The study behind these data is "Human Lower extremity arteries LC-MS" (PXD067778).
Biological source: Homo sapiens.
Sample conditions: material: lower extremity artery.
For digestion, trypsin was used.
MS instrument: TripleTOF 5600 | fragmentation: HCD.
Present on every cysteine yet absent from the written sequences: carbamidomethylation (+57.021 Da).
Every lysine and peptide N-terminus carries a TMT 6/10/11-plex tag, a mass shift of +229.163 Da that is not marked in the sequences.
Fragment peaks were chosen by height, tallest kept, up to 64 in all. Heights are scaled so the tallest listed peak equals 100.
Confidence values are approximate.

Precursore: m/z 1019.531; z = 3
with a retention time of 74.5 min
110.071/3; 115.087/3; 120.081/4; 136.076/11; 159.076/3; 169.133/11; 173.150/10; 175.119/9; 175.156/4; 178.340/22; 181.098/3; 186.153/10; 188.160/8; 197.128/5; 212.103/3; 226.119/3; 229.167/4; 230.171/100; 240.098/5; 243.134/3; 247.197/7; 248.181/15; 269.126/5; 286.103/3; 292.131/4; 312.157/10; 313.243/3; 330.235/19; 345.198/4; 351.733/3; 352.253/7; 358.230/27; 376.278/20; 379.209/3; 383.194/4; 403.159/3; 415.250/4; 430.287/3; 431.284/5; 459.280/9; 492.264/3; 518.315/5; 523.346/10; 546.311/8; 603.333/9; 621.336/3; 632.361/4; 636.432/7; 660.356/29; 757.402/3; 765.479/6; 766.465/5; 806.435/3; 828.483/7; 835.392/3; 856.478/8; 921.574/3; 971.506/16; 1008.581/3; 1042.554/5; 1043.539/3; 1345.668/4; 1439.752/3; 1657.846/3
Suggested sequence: QTSGGPVDASSEYQQELERELFK
Est. probability: 0.99
Next best: -
Backbone bonds with an ion: 14 of 22
Source protein: ATP synthase peripheral stalk subunit F6, mitochondrial (ATP5PF, P18859)
Location: 55-77
Precursor neutral mass: 3055.571 Da
Order taken from the database: S10-E18
Fragment matches:
230.171 → whole tag
660.356 → b5
358.230 → b1
376.278 → y1
330.235 → a1
971.506 → b8
136.076 → imm. Y
312.157 → int. PVD
523.346 → y2
459.280 → b2
603.333 → b4
546.311 → b3
856.478 → b7
636.432 → y3
828.483 → a7
765.479 → y4
518.315 → a3
431.284 → a2
1042.554 → b9
632.361 → a5
120.081 → imm. F
383.194 → int. PVDA
921.574 → y5
1043.539 → y15(2+)
212.103 → int. GGP
757.402 → b6